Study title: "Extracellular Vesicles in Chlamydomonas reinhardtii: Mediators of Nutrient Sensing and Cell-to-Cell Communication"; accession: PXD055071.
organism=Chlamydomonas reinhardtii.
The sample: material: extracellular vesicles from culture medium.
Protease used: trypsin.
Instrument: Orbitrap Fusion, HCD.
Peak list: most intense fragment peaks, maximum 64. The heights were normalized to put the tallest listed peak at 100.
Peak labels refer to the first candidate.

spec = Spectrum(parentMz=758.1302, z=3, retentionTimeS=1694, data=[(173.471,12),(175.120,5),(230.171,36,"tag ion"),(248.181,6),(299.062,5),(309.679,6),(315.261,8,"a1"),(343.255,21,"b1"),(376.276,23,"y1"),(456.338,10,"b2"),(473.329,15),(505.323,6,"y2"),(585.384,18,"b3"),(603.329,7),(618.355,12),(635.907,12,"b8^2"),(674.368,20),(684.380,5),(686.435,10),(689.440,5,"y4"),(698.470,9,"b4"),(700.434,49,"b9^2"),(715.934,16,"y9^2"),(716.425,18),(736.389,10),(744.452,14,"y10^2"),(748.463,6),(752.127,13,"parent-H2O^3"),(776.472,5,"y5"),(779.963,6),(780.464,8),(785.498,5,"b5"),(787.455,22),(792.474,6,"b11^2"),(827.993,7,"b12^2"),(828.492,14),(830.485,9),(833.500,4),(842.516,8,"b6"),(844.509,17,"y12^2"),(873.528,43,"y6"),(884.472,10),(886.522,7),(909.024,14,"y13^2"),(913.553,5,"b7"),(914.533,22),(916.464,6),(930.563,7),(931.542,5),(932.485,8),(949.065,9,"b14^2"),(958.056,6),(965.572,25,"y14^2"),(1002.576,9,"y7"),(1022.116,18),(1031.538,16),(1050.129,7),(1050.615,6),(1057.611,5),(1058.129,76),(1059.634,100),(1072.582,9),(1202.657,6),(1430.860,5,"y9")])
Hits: {"(tmt)-LLELSGAK(tmt)EPSALEK(tmt)": "secure"}
Mods: a TMT 6/10/11-plex tag on the N-terminus, a TMT 6/10/11-plex tag on K8 and a TMT 6/10/11-plex tag on K15
Molecular formula: C94[13C]12H181N20[15N]3O30
Precursor error: +1.3 ppm
Backbone bonds with an ion: 14 of 14
Measured neutral mass: 2271.369 Da
Order not fixed by the main ion series: none